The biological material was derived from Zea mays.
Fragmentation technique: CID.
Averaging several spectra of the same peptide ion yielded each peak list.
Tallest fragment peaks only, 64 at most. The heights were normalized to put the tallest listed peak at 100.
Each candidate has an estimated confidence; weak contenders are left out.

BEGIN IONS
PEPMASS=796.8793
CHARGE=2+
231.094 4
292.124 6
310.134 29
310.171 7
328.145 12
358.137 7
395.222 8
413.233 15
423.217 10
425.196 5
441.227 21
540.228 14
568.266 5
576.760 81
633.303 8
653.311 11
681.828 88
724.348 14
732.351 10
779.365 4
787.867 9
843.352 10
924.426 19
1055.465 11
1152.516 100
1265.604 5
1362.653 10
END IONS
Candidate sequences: {"ETPLPMEAALN[+0.9840]DYK": "99%"}
PTMs: deamidation on N11
Molecular formula: C70H109N15O25S
Cleavages seen: 11 of 13
Protein: 4-hydroxy-7-methoxy-3-oxo-3,4-dihydro-2H-1,4-benzoxazin-2-yl glucoside beta-D-glucosidase 1, chloroplastic (GLU1, P49235)
Organism: Zea mays
Annotation: 231.094 -> b2+, 310.134 -> b3-H2O+, 310.171 -> y2+, 328.145 -> b3+, 358.137 -> int. PME, 413.233 -> a4+, 423.217 -> b4-H2O+, 425.196 -> y3+, 441.227 -> b4+, 540.228 -> y4+, 576.760 -> y10++, 633.303 -> y11++, 653.311 -> y5+, 681.828 -> y12++, 724.348 -> y6+, 732.351 -> y13++, 787.867 -> p-H2O++, 924.426 -> y8+, 1055.465 -> y9+, 1152.516 -> y10+, 1265.604 -> y11+, 1362.653 -> y12+